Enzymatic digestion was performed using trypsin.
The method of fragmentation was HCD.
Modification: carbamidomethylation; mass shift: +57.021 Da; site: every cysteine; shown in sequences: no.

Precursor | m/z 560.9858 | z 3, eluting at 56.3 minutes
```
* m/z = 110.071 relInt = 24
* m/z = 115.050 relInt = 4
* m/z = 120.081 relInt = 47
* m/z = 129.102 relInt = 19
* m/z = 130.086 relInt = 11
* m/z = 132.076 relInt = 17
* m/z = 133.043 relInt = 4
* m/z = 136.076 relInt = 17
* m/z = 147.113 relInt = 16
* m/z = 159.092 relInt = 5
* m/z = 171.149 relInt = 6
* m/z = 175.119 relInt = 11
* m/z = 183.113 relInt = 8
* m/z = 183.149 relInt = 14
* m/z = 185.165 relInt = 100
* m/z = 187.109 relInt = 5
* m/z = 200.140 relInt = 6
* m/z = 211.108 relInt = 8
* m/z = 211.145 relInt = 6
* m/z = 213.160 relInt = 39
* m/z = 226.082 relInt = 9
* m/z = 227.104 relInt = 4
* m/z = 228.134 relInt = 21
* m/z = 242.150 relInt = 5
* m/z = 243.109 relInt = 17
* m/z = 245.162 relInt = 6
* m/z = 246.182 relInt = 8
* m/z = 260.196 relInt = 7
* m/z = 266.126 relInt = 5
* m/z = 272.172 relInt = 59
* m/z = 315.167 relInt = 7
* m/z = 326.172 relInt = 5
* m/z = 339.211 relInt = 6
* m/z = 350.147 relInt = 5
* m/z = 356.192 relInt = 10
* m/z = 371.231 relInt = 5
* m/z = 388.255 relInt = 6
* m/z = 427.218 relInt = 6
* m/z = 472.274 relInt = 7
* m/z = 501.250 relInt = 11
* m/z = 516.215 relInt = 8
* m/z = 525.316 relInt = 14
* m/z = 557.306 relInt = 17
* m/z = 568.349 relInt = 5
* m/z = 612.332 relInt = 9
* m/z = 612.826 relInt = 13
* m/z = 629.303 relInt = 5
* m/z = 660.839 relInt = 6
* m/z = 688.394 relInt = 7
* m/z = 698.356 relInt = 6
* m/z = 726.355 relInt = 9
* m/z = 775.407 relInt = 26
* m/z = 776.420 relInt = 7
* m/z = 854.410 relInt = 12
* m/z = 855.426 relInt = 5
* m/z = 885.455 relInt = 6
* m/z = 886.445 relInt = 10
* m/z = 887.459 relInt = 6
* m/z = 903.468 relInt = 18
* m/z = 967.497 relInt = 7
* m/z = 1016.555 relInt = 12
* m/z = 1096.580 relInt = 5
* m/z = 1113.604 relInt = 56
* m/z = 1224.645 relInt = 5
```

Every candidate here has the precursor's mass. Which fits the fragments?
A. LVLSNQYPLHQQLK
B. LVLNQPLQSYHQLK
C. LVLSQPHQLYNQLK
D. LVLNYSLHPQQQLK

LVLNQPLQSYHQLK (B). Matches among the b and y ions: 4 for A, 11 for B, 4 for C and 4 for D.

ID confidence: 0.99
Assignments: [(110.07, "immonium H"), (129.10, "y1-18"), (130.09, "y1-17"), (136.08, "immonium Y"), (147.11, "y1"), (183.15, "int PL-28"), (185.17, "a2"), (200.14, "int LN-28"), (211.15, "int PL"), (213.16, "b2"), (228.13, "int LN"), (242.15, "int LQ"), (243.11, "int NQ"), (260.20, "y2"), (266.13, "int HQ"), (356.19, "int LNQ"), (371.23, "y3-17"), (388.26, "y3"), (525.32, "y4"), (557.31, "y9^2"), (568.35, "b5"), (612.33, "y10-18^2"), (612.83, "y10-17^2"), (726.36, "int PLQSYH"), (775.41, "y6"), (885.46, "y7-18"), (886.45, "y7-17"), (903.47, "y7"), (1016.56, "y8"), (1096.58, "y9-17"), (1113.60, "y9"), (1224.65, "y10-17")]